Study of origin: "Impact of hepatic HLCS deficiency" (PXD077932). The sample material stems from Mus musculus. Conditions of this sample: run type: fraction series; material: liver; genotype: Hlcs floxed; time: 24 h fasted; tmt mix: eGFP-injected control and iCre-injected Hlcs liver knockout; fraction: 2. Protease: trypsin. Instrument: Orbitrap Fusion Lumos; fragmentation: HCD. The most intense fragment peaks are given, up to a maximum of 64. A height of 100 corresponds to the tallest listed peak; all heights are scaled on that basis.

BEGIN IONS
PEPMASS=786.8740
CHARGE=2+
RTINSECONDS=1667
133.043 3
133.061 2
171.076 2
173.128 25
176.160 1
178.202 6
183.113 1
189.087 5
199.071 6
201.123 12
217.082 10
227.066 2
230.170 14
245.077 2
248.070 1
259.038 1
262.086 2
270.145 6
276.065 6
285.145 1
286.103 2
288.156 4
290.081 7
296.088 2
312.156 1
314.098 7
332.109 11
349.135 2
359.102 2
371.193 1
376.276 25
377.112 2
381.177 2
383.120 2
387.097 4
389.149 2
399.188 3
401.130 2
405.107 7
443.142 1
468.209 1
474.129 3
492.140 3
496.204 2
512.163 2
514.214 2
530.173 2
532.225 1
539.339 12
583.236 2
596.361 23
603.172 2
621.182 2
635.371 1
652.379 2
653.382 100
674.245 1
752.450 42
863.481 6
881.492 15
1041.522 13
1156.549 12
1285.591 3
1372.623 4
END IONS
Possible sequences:
1) SLSEDC(cam)EVGGYK(tmt) (high)
Modified residues: carbamidomethylation on C6 and a TMT 6/10/11-plex tag on K12; Calculated monoisotopic mass: 1571.7340 Da; Error: -0.4 ppm; Matched intensity: 90%; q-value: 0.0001; Source protein: Cytochrome P450 4V2 (Cyp4v2, Q9DBW0); Precursor neutral mass: 1571.733 Da
Ions assigned:
376.276	y1 +K(tmt)
539.339	y2 +Y
596.361	y3 +G
653.382	y4 +G
752.450	y5 +V
881.492	y6 +E
1041.522	y7 +C(cam)
1156.549	y8 +D
1285.591	y9 +E
1372.623	y10 +S
201.123	b2 +SL
288.156	b3 +S
532.225	b5 +ED
635.371	y4-H2O
863.481	y6-H2O
183.113	b2-H2O
270.145	b3-H2O
399.188	b4-H2O
514.214	b5-H2O
674.245	b6-H2O
173.128	a2
189.087	internal SE-CO
199.071	internal SE-H2O
217.082	internal SE
227.066	internal ED-H2O
245.077	internal ED
248.070	internal DC(cam)-CO
262.086	internal C(cam)E-CO
276.065	internal DC(cam)
290.081	internal C(cam)E
314.098	internal SED-H2O
332.109	internal SED
387.097	internal EDC(cam)-H2O
389.149	internal C(cam)EV
405.107	internal EDC(cam)
492.140	internal SEDC(cam)
133.043	immonium C(cam)
230.170	intact tag